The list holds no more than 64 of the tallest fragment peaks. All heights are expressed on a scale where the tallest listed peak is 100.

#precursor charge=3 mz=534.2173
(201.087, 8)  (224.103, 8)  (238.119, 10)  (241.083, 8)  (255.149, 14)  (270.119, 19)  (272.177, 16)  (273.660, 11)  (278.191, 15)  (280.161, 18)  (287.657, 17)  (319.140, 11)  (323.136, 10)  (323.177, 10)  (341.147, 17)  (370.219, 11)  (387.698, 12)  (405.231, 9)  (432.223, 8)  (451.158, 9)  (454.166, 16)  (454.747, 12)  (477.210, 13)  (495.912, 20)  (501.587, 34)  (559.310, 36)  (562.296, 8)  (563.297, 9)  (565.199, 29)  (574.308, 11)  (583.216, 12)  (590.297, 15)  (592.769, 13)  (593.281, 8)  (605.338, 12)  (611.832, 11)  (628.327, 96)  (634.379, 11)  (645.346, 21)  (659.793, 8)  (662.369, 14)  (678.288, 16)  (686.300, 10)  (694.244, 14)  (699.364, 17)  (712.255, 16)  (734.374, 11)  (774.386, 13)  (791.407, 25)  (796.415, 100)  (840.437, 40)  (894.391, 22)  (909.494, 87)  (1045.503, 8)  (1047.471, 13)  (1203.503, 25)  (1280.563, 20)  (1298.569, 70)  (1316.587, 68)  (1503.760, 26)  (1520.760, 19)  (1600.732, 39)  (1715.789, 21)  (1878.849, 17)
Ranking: {"WLR[Label:13C(6)]EAEEES[Phospho]DHN": "99%"}
Modifications: a heavy SILAC label on R3 and phosphorylation on S9 | Molecular formula: C57[13C]6H92N19O28P | Calculated monoisotopic mass: 1599.6298 Da | Precursor error: +0.2 ppm | Share of listed intensity explained: 23% | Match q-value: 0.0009 | Observed mass: 1599.630 Da | Stretches of unproven order: W1-A5, E7-D10, H11-N12
Peak assignments: 270.12: y2, 272.18: a2, 287.66: b4-NH3++, 323.18: b5-NH3++, 387.70: b6-NH3++, 454.17: y4-H3PO4, 574.31: b4-NH3, 583.22: y5-H3PO4, 634.38: a5, 645.35: b5-NH3, 662.37: b5, 712.26: y6-H3PO4, 774.39: b6-NH3, 791.41: b6, 1203.50: y10-H3PO4, 1316.59: y11-H3PO4

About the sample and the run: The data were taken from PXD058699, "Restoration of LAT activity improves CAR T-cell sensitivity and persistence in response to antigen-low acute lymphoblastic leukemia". The origin of the sample is Homo sapiens. Proteolysis: trypsin. Analysis was carried out on Q Exactive HF-X. These are deconvoluted peaks, so an ion of higher charge, the precursor included, can appear at its 1+ m/z.